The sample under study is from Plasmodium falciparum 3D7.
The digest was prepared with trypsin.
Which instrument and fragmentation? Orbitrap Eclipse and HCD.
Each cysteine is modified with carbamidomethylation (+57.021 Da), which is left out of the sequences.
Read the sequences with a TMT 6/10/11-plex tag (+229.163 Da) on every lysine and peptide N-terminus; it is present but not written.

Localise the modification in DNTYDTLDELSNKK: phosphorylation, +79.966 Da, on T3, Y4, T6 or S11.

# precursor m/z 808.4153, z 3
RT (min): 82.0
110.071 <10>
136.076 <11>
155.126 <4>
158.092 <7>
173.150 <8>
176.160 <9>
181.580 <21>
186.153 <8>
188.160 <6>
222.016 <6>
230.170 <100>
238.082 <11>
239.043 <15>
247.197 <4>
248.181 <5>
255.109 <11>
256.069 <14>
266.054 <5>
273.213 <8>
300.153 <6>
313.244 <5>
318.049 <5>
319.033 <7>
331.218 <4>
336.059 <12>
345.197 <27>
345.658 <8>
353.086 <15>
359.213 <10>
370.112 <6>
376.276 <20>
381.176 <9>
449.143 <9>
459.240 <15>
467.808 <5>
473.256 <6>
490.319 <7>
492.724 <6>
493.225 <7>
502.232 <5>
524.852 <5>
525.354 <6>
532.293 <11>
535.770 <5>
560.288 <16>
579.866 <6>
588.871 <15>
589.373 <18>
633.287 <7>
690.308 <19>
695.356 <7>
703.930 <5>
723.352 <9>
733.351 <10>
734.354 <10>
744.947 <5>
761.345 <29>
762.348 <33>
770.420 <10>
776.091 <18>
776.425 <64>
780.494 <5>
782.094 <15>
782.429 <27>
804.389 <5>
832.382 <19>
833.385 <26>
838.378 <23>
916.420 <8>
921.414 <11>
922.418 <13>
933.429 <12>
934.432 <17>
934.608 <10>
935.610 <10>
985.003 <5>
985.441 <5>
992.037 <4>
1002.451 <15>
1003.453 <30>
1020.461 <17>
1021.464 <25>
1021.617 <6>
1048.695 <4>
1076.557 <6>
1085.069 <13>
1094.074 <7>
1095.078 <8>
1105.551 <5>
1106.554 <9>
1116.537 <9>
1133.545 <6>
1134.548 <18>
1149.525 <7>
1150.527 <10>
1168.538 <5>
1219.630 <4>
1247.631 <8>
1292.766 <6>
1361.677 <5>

The peptide is DNTYDT(+79.97)LDELSNKK; the site is T6. Localization to T6 is in line with b4 at 723.352 and b5 at 838.378; localization to Y4 is not. The modification must be on T6, not on T3, to fit b3 at 560.288, b4 at 723.352 and b5 at 838.378. A modification at T6 accounts for y4^2 at 467.808, y6^2 at 588.871 and y4 at 934.608, whereas one at S11 does not.

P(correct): 98%
Peak identities: y1 +K (376.276), y4 +SNK (934.608), y4^2 (467.808), y6^2 +EL (588.871), b1 +D (345.197), b2 +N (459.240), b3 +T (560.288), b4 +Y (723.352), b5 +D (838.378), y6-H2O^2 (579.866), b6-H3PO4 (921.414), b8-H3PO4 (1149.525), a3 (532.293), a4 (695.356), immonium Y (136.076), intact tag (230.170), y6^2 13C (589.373), b6-H3PO4 13C (922.418), y4 13C (935.610)